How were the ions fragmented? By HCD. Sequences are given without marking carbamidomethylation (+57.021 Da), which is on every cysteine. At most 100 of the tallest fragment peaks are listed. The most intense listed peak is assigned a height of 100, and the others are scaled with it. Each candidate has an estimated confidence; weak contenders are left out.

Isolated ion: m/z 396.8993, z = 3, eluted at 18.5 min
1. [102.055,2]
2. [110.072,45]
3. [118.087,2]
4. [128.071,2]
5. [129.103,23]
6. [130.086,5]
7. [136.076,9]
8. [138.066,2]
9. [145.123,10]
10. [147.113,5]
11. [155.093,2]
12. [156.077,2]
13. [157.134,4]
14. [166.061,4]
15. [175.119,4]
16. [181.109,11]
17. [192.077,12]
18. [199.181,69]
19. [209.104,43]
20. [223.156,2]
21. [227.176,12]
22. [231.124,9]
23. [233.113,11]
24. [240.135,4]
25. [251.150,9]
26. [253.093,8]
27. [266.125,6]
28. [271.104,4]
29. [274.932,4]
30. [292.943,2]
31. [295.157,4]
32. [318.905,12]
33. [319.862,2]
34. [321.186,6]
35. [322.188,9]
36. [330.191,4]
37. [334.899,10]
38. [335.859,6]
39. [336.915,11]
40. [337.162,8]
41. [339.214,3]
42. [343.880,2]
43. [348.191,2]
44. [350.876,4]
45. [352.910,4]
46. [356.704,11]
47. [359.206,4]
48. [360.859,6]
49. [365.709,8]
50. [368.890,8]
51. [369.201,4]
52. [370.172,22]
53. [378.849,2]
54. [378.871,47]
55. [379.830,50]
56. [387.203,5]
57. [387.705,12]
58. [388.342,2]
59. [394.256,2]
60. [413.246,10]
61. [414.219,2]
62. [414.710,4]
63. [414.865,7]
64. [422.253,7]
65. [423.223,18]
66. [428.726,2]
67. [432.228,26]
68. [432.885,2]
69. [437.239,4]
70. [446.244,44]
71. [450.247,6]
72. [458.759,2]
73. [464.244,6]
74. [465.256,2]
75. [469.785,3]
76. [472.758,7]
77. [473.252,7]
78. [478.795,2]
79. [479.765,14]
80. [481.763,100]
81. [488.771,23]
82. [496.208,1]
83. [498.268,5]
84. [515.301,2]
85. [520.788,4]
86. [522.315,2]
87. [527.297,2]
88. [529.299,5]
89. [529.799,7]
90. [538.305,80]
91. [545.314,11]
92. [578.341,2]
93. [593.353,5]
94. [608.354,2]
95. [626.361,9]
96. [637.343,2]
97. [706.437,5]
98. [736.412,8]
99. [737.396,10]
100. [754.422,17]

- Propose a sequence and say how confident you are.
  LLAHQKKHDV, 0.99

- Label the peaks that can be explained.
  y8²⁺ at 481.76; y9²⁺ at 538.31; a2 at 199.18; immonium H at 110.07; y7²⁺ at 446.24; internal AH at 209.10; y3 at 370.17; y6 at 754.42; b2 at 227.18; internal AH-CO at 181.11; y2 at 233.11; y6-NH3 at 737.40; internal LAH at 322.19; y5 at 626.36; internal AHQ at 337.16; internal HD at 253.09; y6-H2O at 736.41; y8-H2O²⁺ at 472.76; y8-NH3²⁺ at 473.25; internal HQ at 266.13; internal LAHQ at 450.25; y4 at 498.27; y9-H2O²⁺ at 529.30; y9³⁺ at 359.21; y7-H2O²⁺ at 437.24; y6-NH3²⁺ at 369.20; b8-H2O²⁺ at 469.79; y1 at 118.09; internal HQKK at 522.32; internal AHQK at 465.26; y5-H2O at 608.35; b8²⁺ at 478.80; internal KKH at 394.26; b9-H2O²⁺ at 527.30